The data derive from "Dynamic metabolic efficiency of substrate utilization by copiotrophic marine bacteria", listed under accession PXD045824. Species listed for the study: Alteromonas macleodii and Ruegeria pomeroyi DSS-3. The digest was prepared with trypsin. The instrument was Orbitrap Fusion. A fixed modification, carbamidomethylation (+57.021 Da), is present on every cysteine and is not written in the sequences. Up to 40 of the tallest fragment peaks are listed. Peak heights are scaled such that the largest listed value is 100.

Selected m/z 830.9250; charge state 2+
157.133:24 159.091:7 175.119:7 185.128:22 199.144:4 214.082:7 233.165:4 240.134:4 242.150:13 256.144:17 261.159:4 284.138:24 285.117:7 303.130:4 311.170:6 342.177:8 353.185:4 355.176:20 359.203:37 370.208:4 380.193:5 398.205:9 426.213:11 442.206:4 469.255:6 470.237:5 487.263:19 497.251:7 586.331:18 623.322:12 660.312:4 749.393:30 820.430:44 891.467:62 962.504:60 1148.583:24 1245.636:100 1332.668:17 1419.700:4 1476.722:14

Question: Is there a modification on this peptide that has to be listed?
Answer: None.

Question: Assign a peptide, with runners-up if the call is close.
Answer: ALGSSPWAAAYVQPSR
Assignment confidence: 99%

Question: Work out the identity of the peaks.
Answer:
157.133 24 a2
159.091 7 imm. W
175.119 7 y1
185.128 22 b2
199.144 4 unknown
214.082 7 unknown
233.165 4 unknown
240.134 4 unknown
242.150 13 b3
256.144 17 internal PW-CO
261.159 4 unknown
284.138 24 internal PW
285.117 7 unknown
303.130 4 unknown
311.170 6 b4-H2O
342.177 8 y3-NH3
353.185 4 unknown
355.176 20 internal PWA
359.203 37 y3
370.208 4 unknown
380.193 5 unknown
398.205 9 b5-H2O
426.213 11 internal PWAA
442.206 4 internal SPWA
469.255 6 y4-H2O
470.237 5 y4-NH3
487.263 19 y4
497.251 7 internal PWAAA
586.331 18 y5
623.322 12 y11(2+)
660.312 4 internal PWAAAY
749.393 30 y6
820.430 44 y7
891.467 62 y8
962.504 60 y9
1148.583 24 y10
1245.636 100 y11
1332.668 17 y12
1419.700 4 y13
1476.722 14 y14